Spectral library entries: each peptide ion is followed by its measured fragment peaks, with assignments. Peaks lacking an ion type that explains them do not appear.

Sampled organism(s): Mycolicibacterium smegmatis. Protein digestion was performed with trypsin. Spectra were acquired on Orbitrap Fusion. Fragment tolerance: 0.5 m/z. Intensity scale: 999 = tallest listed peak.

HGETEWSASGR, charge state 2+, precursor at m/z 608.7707
> 600.00 → 999 parent-H2O²⁺
> 1079.56 → 804 y10
> 195.04 → 750 b2
> 167.01 → 691 a2
> 175.16 → 609 y1
> 893.53 → 519 y8
> 1022.47 → 475 y9
> 306.13 → 449 b3-H2O
> 296.15 → 431 a3
> 239.13 → 355 y5²⁺
> 663.36 → 354 y6
> 646.28 → 311 y6-NH3
> 792.37 → 291 y7
> 477.30 → 286 y5
> 1080.64 → 188 y10 13C
> 407.10 → 181 b4-H2O
> 809.47 → 157 b7-H2O
> 1061.51 → 155 y10-H2O
ID confidence: firm

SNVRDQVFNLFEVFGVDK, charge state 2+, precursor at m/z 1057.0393
> 262.17 → 999 y2
> 418.14 → 630 y4
> 565.24 → 590 y5
> 1060.56 → 453 b9
> 587.43 → 401 b10²⁺
> 147.14 → 285 y1
> 1173.76 → 265 b10
> 566.30 → 250 y5 13C
> 664.35 → 241 y6
> 946.49 → 221 b8
> 1145.65 → 218 a10
> 572.39 → 205 b5
> 361.27 → 190 y3
> 1320.71 → 187 b11
> 202.16 → 183 b2
> 129.13 → 172 y1-H2O
> 1061.51 → 163 b9 13C
> 793.45 → 146 y7
> 771.63 → 144 y13²⁺
> 244.20 → 137 y2-H2O
> 1321.61 → 135 b11 13C
> 1449.69 → 115 b12
> 940.55 → 112 y8
> 665.39 → 109 y6 13C
> 947.53 → 94 b8 13C
> 1548.71 → 86 b13
ID confidence: firm

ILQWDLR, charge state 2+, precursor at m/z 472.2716
> 288.21 → 999 y2
> 717.40 → 589 y5
> 199.13 → 536 a2
> 175.12 → 405 y1
> 589.39 → 258 y4
> 350.28 → 226 y5-H2O²⁺
> 830.52 → 199 y6
> 700.36 → 172 y5-NH3
> 403.21 → 126 y3
> 718.39 → 111 y5 13C
> 359.27 → 98 y5²⁺
> 227.24 → 95 b2
> 699.42 → 83 y5-H2O
> 159.09 → 78 imm. W
> 831.53 → 73 y6 13C
> 158.07 → 71 y1-NH3
> 590.35 → 44 y4 13C
> 701.38 → 32 y5-NH3 13C
ID confidence: firm